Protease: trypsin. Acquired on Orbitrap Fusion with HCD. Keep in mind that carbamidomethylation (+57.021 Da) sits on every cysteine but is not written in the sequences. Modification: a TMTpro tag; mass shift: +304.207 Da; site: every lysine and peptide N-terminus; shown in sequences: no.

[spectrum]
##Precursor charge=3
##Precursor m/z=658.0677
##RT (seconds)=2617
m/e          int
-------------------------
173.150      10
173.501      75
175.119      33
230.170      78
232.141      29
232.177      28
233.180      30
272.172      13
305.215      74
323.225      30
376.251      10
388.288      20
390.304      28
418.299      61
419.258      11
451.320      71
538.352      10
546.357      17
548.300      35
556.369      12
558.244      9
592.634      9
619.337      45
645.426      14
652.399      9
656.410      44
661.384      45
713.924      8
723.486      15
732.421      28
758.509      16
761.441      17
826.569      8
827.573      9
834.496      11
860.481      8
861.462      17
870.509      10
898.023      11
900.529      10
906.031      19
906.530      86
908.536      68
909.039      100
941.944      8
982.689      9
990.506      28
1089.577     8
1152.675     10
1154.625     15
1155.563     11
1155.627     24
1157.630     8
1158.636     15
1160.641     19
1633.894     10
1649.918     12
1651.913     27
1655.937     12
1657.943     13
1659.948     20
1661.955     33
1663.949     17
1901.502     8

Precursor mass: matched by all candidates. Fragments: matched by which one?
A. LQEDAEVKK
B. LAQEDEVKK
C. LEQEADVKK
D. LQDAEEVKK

D (LQDAEEVKK).

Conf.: very strong
Marked peaks: cleaved tag (305.215); a1 (390.304); b1 (418.299); y1 (451.320); b2 (546.357); y4(2+) (556.369); prec-NH3(3+) (652.399); y6(2+) (656.410); b3 (661.384); y7(2+) (713.924); b4 (732.421); b8(2+) (761.441); b5 (861.462); y3 (982.689); b6 (990.506); b7 (1089.577)